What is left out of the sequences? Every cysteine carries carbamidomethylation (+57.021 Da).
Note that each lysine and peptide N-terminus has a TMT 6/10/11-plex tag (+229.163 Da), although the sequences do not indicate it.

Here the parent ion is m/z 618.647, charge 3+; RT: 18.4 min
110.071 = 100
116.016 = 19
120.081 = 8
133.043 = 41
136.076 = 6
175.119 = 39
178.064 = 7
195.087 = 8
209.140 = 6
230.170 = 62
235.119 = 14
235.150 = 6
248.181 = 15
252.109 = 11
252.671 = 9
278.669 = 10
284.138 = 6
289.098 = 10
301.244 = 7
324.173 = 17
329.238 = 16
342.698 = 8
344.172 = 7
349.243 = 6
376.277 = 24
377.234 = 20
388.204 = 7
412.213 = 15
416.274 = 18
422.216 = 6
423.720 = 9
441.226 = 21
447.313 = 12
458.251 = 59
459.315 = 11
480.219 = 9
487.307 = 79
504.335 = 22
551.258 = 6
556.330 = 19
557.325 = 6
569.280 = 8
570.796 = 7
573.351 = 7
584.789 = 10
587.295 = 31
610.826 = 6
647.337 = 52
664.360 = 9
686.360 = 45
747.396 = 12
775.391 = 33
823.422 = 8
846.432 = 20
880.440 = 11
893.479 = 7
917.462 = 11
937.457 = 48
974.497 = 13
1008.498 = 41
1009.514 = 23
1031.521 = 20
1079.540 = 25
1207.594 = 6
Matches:
1) VSACQAAGGHVEPWR [99%]
Molecular formula: C77[13C]4H125N24[15N]O23S
Theoretical neutral mass: 1852.9205 Da
Matched intensity: 73%
Source protein: IgGFc-binding protein (FCGBP, Q9Y6R7)
Neutral mass: 1852.919 Da
Peptide ends: one end was not made by the enzyme
Assigned peaks: {"175.119": "y1", "458.251": "y3", "587.295": "y4", "686.360": "y5", "823.422": "y6", "412.213": "y6++", "880.440": "y7", "937.457": "y8", "1008.498": "y9", "1079.540": "y10", "1207.594": "y11", "329.238": "b1", "416.274": "b2", "487.307": "b3", "647.337": "b4", "775.391": "b5", "846.432": "b6", "917.462": "b7", "974.497": "b8", "1031.521": "b9", "584.789": "b10++", "344.172": "y2-NH3", "441.226": "y3-NH3", "569.280": "y4-H2O", "301.244": "a1", "459.315": "a3", "747.396": "a5", "195.087": "int(GH)", "252.109": "int(GGH)", "284.138": "int(PW)", "289.098": "int(CQ)", "110.071": "imm(H)", "133.043": "imm(C(cam))", "230.170": "tag ion"}

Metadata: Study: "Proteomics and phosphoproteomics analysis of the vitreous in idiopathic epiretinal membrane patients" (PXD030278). The sample is from Homo sapiens. Experimental condition: material: vitreous humor. Peptides were generated by digestion with trypsin. Run on Orbitrap Exploris 480, fragmented with HCD.